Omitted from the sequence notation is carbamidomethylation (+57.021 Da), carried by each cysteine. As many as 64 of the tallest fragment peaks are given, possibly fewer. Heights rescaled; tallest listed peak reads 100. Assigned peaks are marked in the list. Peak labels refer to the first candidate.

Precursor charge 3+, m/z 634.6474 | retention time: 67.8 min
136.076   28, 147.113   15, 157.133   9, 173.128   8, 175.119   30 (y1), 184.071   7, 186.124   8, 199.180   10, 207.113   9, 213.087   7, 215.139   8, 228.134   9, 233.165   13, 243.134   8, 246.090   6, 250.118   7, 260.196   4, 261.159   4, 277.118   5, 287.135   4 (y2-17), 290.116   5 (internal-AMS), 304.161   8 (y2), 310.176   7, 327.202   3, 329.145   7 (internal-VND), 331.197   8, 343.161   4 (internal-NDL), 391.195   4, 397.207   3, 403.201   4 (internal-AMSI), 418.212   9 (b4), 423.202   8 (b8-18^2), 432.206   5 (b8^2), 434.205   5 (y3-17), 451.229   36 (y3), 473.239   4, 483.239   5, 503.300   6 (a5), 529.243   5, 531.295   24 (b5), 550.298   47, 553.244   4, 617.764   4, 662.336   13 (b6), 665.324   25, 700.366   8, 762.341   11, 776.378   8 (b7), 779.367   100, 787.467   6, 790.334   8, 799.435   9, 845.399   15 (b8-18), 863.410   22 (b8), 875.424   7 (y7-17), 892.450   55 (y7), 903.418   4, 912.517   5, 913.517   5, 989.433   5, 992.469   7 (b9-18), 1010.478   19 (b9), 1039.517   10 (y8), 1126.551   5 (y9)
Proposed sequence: KAMSIMNSFVNDLFER
Assignment confidence: 99%
Runners-up: none
Modified residues: none
Monoisotopic mass: 1900.9175 Da
Error: +1.5 ppm
Matched intensity: 41%
Bonds covered: 9 of 15

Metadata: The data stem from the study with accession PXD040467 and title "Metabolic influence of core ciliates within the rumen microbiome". Taxon: Bos taurus. Sample details: material: rumen fluid; extract: SDS lysate, in-gel tryptic digest. The peptides come from proteins digested with trypsin. Instrument = Q Exactive HF.